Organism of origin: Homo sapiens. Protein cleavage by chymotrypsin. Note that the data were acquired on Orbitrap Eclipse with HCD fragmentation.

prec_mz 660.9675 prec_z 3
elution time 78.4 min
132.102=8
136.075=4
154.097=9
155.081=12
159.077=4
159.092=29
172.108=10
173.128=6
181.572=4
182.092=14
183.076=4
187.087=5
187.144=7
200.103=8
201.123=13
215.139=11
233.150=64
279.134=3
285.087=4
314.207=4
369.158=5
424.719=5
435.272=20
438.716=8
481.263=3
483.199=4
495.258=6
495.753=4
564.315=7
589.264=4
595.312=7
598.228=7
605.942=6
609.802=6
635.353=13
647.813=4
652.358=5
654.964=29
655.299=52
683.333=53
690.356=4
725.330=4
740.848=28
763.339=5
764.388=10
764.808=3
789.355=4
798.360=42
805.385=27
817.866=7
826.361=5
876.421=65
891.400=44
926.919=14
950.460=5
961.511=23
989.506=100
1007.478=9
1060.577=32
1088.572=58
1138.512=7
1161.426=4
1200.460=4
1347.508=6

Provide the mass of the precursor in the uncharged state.
Multiplying (m/z − 1.00728) by 3 gives a neutral mass of 1979.881 Da.

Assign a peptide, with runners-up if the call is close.
QAWDDARMGGEEAEIRF
Match probability: 99%
Alternatives: none found

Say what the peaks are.
435.272 y3, 564.315 y4, 635.353 y5, 764.388 y6, 950.460 y8, 1007.478 y9, 1138.512 y10, 647.813 y11++, 683.333 y12++, 740.848 y13++, 798.360 y14++, 891.400 y15++, 926.919 y16++, 200.103 b2, 789.355 y14-H2O++, 182.092 b2-H2O, 183.076 b2-NH3, 369.158 b3-NH3, 483.199 b4-H2O, 598.228 b5-H2O, 764.808 b14-H2O++, 172.108 a2, 654.964 prec-H2O+++, 159.092 imm(W), 655.299 prec-H2O+++ isotope